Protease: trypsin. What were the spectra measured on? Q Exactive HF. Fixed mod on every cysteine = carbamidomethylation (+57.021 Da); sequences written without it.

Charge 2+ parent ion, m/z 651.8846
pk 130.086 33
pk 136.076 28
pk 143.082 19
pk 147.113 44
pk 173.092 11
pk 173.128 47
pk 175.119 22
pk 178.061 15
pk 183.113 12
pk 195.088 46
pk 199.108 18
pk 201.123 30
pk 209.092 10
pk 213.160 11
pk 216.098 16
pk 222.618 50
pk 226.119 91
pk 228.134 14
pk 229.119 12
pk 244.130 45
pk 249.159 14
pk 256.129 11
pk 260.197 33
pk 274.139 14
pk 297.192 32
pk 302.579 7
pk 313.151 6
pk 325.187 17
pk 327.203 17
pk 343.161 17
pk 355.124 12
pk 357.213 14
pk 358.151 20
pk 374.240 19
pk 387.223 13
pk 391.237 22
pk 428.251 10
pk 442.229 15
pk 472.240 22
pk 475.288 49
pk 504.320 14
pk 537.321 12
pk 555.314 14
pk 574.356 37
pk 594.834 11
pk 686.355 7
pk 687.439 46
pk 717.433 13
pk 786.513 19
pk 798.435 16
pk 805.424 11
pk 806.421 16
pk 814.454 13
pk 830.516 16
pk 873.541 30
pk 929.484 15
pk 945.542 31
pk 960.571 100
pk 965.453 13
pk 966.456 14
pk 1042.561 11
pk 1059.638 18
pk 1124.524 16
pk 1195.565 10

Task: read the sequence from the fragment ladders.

Precursor m/z 651.8846, charge 2+, neutral mass 1301.755 Da.

y ladder, read from the C-terminal end, beginning with water plus a proton (19.018):
y1 147.113: +128.095 = K
y2 260.197: +113.084 = L/I
y3 374.240: +114.043 = N
y4 475.288: +101.048 = T
y5 574.356: +99.068 = V
y6 687.439: +113.083 = L/I
y7 786.513: +99.074 = V
y8 873.541: +87.028 = S
y9 960.571: +87.030 = S
y10 1059.638: +99.067 = V
Last y ion to MH+: 243.12 = maybe D + K, or R + S; order not shown

Beginning at a proton (1.007), read the b ions from the N-terminus:
b2 143.082: +142.075 = possibly A + A
b3 244.130: +101.048 = T

Result: [142.075 Da]TVSSVLVTNLK, incomplete where a mass is shown. L = Leu or Ile.

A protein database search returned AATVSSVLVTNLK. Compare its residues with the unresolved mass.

- AA: calculated 142.074, observed 142.075
The peptide's calculated mass is 1301.755 Da.

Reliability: almost certain
Assignments: y1-NH3 = 130.09, b2 = 143.08, y1 = 147.11, AT internal = 173.09, TV-CO internal = 173.13, TV-H2O internal = 183.11, TV internal = 201.12, VL internal = 213.16, TN internal = 216.10, b3-H2O = 226.12, NL internal = 228.13, b3 = 244.13, VSS-H2O internal = 256.13, y2 = 260.20, VSS internal = 274.14, b4-H2O = 325.19, y3-NH3 = 357.21, y3 = 374.24, SSVL internal = 387.22, LVTN internal = 428.25, y4 = 475.29, y5 = 574.36, y6 = 687.44, y7 = 786.51, y8 = 873.54, y9 = 960.57, y10 = 1059.64